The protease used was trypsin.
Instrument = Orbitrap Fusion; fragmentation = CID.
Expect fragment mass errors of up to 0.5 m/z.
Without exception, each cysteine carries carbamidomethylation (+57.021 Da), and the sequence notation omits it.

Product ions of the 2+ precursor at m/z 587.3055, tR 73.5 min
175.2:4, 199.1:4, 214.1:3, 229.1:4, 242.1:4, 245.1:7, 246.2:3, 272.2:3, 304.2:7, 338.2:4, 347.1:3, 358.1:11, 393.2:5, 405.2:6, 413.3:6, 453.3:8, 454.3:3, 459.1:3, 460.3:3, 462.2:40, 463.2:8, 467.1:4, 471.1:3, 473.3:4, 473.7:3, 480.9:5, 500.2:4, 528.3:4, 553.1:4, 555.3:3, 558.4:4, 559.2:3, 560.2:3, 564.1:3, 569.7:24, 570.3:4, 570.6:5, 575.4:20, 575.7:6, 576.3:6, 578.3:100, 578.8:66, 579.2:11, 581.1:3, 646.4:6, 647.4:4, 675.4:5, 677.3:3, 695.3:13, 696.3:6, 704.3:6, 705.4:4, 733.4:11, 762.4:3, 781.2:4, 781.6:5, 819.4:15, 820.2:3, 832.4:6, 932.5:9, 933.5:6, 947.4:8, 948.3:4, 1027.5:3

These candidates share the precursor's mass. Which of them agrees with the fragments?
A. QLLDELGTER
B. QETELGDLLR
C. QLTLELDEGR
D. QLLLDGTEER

Option: A; peptide: QLLDELGTER.

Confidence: 99%
Fragment assignments: 175.2 (y(1)) | 214.1 (a(2)) | 242.1 (b(2)) | 304.2 (y(2)) | 338.2 (b(3)-NH3) | 405.2 (y(3)) | 453.3 (b(4)-NH3) | 454.3 (b(4)-NH3 iso1) | 462.2 (y(4)) | 463.2 (y(4) iso1) | 558.4 (y(5)-NH3) | 575.4 (y(5)) | 578.3 (p-H2O^2) | 695.3 (b(6)-NH3) | 696.3 (b(6)-NH3 iso1) | 704.3 (y(6)) | 819.4 (y(7)) | 932.5 (y(8)) | 933.5 (y(8) iso1) | 1027.5 (y(9)-H2O)